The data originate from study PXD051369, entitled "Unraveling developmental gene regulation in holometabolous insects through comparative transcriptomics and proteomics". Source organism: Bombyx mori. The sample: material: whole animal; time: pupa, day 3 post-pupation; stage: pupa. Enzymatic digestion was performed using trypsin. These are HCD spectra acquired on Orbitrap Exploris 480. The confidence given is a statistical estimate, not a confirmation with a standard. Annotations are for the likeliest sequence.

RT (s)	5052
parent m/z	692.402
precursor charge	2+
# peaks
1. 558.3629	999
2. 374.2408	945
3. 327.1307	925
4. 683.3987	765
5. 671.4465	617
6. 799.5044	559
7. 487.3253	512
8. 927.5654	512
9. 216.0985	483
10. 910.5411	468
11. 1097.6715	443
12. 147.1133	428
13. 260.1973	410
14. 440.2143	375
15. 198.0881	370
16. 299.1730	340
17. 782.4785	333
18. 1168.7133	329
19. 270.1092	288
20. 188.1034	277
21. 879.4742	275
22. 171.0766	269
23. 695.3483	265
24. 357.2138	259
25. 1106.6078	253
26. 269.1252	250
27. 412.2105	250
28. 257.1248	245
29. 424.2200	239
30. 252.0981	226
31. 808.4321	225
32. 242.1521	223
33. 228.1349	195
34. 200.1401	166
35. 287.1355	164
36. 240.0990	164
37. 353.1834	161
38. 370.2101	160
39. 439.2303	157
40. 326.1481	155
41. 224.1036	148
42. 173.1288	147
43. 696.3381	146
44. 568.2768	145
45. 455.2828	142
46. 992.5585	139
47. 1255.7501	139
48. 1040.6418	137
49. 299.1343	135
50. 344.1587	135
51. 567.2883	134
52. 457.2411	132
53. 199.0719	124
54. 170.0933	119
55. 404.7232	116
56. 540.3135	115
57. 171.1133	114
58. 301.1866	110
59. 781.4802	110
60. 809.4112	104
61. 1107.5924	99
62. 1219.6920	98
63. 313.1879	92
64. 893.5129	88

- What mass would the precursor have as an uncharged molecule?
  The calculation (m/z − 1.00728) × 2 returns 1382.789 Da.

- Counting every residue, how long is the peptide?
  13 residues long.

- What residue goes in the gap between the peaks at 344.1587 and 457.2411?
  The gap comes to 113.0824. The residue that fits is leucine or isoleucine (L/I), residue mass 113.0841.

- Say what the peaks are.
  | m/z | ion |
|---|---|
| 558.3629 | y5 |
| 374.2408 | y3 |
| 327.1307 | b4-17 |
| 683.3987 | p-18^2 |
| 671.4465 | y6 |
| 799.5044 | y7 |
| 487.3253 | y4 |
| 927.5654 | y8 |
| 216.0985 | b2 |
| 910.5411 | y8-17 |
| 1097.6715 | y10 |
| 147.1133 | y1 |
| 260.1973 | y2 |
| 440.2143 | b5-17 |
| 198.0881 | b2-18 |
| 299.1730 | int(GLQ) |
| 782.4785 | y7-17 |
| 1168.7133 | y11 |
| 270.1092 | b3-17 |
| 188.1034 | a2 |
| 879.4742 | b9-18 |
| 695.3483 | b7-18 |
| 357.2138 | y3-17 |
| 1106.6078 | b11-18 |
| 269.1252 | b3-18 |
| 257.1248 | int(QQ) |
| 808.4321 | b8-18 |
| 242.1521 | int(LQ) |
| 228.1349 | int(IN) |
| 200.1401 | int(IN-28) |
| 287.1355 | b3 |
| 370.2101 | int(LQQ) |
| 439.2303 | b5-18 |
| 326.1481 | b4-18 |
| 696.3381 | b7-17 |
| 568.2768 | b6-17 |
| 992.5585 | b10-18 |
| 1255.7501 | y12 |
| 1040.6418 | y9 |
| 344.1587 | b4 |
| 567.2883 | b6-18 |
| 457.2411 | b5 |
| 199.0719 | b2-17 |
| 171.1133 | int(GL) |
| 809.4112 | b8-17 |
| 1107.5924 | b11-17 |
| 1219.6920 | b12-18 |
| 313.1879 | int(QIA) |

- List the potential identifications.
  QSAGLQQIAINLK (firm)

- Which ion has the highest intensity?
  The signal at m/z 558.3629 corresponds to y5, namely the last 5 residues (AINLK), charge 1+.

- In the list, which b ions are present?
  b2, b3, b4 and b5.

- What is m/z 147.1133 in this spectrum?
  Identity of m/z 147.1133: y1 - the last residue (K), charge 1+.